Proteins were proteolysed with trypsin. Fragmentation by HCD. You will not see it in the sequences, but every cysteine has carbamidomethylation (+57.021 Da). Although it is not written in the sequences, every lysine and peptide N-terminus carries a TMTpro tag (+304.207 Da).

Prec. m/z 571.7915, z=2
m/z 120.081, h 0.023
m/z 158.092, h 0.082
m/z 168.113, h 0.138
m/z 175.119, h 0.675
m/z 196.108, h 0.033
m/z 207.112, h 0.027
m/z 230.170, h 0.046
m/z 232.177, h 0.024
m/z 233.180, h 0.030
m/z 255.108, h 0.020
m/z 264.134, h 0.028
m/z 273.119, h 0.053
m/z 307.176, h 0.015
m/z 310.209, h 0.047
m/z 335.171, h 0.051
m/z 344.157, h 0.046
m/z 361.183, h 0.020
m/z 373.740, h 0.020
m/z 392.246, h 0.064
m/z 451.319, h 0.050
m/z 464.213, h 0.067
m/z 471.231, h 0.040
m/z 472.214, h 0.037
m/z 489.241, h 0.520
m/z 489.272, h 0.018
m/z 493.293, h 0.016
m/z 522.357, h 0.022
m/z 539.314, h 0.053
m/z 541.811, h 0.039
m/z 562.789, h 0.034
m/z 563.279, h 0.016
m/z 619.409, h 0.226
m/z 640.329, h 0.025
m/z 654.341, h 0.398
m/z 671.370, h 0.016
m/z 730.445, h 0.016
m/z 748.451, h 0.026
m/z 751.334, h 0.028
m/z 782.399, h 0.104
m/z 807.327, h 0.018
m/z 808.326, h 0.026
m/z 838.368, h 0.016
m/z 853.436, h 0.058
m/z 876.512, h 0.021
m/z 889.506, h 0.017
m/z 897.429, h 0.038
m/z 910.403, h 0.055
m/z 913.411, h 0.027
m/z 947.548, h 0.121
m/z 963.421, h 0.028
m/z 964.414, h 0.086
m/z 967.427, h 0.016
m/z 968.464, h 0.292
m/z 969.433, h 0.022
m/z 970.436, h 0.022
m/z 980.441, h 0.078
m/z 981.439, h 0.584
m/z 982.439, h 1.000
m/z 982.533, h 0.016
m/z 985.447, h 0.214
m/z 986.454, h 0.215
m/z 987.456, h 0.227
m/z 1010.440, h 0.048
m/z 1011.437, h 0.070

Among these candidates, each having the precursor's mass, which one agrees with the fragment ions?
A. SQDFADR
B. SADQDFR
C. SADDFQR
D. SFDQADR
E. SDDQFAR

Result: D, SFDQADR.

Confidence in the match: 99%
Peak identities:
175.12 y1
361.18 y3
489.24 y4
751.33 y6
392.25 b1
539.31 b2
654.34 b3
782.40 b4
853.44 b5
968.46 b6
158.09 y1-NH3
273.12 y2-NH3
344.16 y3-NH3
471.23 y4-H2O
472.21 y4-NH3
562.79 parent-H2O²⁺
563.28 parent-NH3²⁺
120.08 F immonium